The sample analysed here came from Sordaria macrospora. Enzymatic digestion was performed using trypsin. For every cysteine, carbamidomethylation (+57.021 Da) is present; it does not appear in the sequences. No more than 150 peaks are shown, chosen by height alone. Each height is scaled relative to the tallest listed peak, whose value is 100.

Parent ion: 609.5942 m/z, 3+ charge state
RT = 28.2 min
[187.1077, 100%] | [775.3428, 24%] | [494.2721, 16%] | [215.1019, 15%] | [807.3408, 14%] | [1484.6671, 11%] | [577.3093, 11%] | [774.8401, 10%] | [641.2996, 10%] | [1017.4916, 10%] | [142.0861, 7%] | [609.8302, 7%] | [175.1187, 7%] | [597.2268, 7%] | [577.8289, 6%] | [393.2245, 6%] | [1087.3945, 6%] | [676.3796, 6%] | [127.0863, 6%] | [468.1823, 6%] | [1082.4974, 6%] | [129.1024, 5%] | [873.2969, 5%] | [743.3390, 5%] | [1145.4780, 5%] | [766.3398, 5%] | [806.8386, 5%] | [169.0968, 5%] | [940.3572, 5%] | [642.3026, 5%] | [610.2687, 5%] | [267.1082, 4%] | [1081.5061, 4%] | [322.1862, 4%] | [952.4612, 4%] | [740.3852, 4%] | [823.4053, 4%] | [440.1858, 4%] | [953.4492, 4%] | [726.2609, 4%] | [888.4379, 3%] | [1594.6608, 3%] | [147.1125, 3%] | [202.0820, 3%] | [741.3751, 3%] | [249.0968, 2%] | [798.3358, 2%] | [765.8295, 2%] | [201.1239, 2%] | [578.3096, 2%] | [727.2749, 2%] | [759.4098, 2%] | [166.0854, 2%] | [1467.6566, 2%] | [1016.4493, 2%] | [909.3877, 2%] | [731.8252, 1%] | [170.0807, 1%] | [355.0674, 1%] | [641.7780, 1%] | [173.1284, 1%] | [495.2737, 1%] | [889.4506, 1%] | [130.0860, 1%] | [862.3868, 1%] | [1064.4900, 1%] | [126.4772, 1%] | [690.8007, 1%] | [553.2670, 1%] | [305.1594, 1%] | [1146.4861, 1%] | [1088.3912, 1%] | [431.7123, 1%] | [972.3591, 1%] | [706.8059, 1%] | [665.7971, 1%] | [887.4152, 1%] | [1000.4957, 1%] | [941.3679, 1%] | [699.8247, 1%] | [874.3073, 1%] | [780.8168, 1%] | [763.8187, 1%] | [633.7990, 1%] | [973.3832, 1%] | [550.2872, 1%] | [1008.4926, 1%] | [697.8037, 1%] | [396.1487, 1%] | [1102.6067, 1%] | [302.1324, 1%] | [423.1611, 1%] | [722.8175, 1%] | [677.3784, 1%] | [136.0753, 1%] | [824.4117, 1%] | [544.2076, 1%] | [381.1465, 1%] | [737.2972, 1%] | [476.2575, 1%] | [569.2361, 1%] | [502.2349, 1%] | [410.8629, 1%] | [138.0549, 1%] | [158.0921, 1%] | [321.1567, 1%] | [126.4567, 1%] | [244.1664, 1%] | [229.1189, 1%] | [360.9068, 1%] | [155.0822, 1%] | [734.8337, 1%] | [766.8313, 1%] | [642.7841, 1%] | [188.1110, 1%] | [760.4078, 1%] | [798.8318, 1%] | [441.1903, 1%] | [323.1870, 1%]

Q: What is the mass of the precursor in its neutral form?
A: It is 1825.761 Da, since (m/z − 1.00728) × 3 gives that value.

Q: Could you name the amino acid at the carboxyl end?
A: Arginine, symbol R.

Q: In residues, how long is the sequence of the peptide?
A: A total of 15 residues.

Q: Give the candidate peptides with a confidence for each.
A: DVSNEHEEM[Oxidation]VM[Oxidation]TAFR
P(correct): 0.99

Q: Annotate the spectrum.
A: a2 187.1077, y4 494.2721, b2 215.1019, y5-CH4SO 577.3093, y13-CH4SO²⁺ 774.8401, y5 641.2996, y1 175.1187, y3 393.2245, b9 1087.3945, y6-CH4SO 676.3796, int(SNEH) 468.1823, y9 1145.4780, y13²⁺ 806.8386, b8 940.3572, y5 M+1 642.3026, int(EH) 267.1082, y2 322.1862, y7-CH4SO 823.4053, y13-H2O 1594.6608, int(SN) 202.0820, int(EH-H2O) 249.0968, y13-NH3²⁺ 798.3358, y5-CH4SO M+1 578.3096, y8 1016.4493, y10²⁺ 641.7780, y4 M+1 495.2737, y2-NH3 305.1594, y9 M+1 1146.4861, b9 M+1 1088.3912, y7 887.4152, b8 M+1 941.3679, int(EHE) 396.1487, b3 302.1324, y6-CH4SO M+1 677.3784, y7-CH4SO M+1 824.4117, b9²⁺ 544.2076, y4-H2O 476.2575, y1-NH3 158.0921, y5²⁺ 321.1567, a2 M+1 188.1110, y13-NH3²⁺ M+1 798.8318, y2 M+1 323.1870

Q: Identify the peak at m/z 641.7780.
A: At m/z 641.7780: y10²⁺, corresponding to the last 10 residues (HEEMVMTAFR), charge 2+.

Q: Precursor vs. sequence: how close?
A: -0.2 ppm, based on a calculated m/z of 609.5943.

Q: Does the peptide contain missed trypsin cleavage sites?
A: It has none.